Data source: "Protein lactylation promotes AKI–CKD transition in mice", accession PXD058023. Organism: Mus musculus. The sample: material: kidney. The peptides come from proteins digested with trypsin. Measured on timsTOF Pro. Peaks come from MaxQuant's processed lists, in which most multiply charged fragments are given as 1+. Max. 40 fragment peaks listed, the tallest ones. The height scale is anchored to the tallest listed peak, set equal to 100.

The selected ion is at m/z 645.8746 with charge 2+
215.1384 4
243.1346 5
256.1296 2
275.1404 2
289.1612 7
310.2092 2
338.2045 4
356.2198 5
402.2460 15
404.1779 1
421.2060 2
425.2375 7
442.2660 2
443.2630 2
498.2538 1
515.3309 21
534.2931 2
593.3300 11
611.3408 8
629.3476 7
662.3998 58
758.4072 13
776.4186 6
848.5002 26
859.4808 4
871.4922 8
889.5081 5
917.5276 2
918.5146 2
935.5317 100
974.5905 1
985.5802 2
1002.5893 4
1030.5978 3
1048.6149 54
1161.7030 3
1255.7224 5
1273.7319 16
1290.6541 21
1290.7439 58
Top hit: ELISK(+58.01)FLLNR
Probability: 75%
Neutral mass: 1289.735 Da
Labelled peaks:
289.1612 y2
402.2460 y3
515.3309 y4
662.3998 y5
848.5002 y6
935.5317 y7
1048.6149 y8
1161.7030 y9
243.1346 b2
356.2198 b3
629.3476 b5
776.4186 b6
889.5081 b7
1002.5893 b8
917.5276 y7-H2O
918.5146 y7-NH3
1030.5978 y8-H2O
338.2045 b3-H2O
425.2375 b4-H2O
611.3408 b5-H2O
758.4072 b6-H2O
871.4922 b7-H2O
215.1384 a2
974.5905 a8
1290.7439 prec
421.2060 int(SK(+58.01)F)
534.2931 int(ISK(+58.01)F)